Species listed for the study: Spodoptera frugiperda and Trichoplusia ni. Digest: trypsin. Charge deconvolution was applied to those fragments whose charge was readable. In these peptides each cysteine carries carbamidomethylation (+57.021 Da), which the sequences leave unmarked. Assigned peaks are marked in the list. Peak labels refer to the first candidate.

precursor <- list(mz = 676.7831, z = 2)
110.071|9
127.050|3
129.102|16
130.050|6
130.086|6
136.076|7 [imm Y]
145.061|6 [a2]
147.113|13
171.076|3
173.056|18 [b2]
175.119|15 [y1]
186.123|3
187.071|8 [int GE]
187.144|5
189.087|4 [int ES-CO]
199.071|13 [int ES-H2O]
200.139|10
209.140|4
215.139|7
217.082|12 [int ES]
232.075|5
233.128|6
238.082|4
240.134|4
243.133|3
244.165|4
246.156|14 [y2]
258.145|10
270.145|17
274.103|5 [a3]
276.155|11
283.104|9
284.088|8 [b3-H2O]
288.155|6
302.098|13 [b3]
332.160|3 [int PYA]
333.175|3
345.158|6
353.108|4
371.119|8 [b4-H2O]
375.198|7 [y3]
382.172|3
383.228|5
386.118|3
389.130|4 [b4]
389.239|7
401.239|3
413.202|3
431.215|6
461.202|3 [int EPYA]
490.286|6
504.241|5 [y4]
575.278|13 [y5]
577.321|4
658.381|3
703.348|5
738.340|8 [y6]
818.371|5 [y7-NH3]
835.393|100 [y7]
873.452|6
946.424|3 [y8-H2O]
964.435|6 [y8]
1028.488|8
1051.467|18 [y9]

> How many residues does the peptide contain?
Its length is 12 residues.

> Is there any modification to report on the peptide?
No, nothing to report.

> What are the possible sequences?
DGESEPYAEEAR
Confidence: almost certain, 99%